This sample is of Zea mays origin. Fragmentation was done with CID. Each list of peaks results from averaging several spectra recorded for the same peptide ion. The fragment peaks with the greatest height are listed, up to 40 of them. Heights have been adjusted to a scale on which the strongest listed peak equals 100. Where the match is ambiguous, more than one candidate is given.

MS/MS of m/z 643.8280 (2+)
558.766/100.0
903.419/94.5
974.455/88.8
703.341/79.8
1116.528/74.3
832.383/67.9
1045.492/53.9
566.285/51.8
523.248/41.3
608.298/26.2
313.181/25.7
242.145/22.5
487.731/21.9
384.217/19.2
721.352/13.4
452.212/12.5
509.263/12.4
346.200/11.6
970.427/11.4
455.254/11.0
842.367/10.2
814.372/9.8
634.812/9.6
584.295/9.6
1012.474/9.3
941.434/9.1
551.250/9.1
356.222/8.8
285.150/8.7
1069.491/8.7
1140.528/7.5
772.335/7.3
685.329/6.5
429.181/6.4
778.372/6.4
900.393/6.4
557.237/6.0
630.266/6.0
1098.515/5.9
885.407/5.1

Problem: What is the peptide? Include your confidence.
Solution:
1) AVAAAAEHGYAGAK, probability 99%

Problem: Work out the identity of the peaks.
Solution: 346.200 -> y(4), 509.263 -> y(5) +Y, 566.285 -> y(6) +G, 703.341 -> y(7) +H, 832.383 -> y(8) +E, 903.419 -> y(9) +A, 452.212 -> y(9)^2, 974.455 -> y(10) +A, 487.731 -> y(10)^2, 1045.492 -> y(11) +A, 523.248 -> y(11)^2, 1116.528 -> y(12) +A, 558.766 -> y(12)^2, 608.298 -> y(13)^2 +V, 242.145 -> b(3) +AVA, 313.181 -> b(4) +A, 384.217 -> b(5) +A, 455.254 -> b(6) +A, 584.295 -> b(7) +E, 721.352 -> b(8) +H, 778.372 -> b(9) +G, 941.434 -> b(10) +Y, 1012.474 -> b(11) +A, 1069.491 -> b(12) +G, 1140.528 -> b(13) +A, 814.372 -> y(8)-18, 885.407 -> y(9)-18, 1098.515 -> y(12)-18, 356.222 -> a(5), 634.812 -> prec-18^2, 285.150 -> internal-AAAA, 429.181 -> internal-HGYA

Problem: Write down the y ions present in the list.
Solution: y4, y5, y6, y7, y8, y9, y10, y11, y12 and y13.

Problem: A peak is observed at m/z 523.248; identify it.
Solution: That peak, m/z 523.248, is y(11)^2: the last 11 residues (AAAEHGYAGAK), charge 2+.

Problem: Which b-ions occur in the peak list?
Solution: b3, b4, b5, b6, b7, b8, b9, b10, b11, b12 and b13.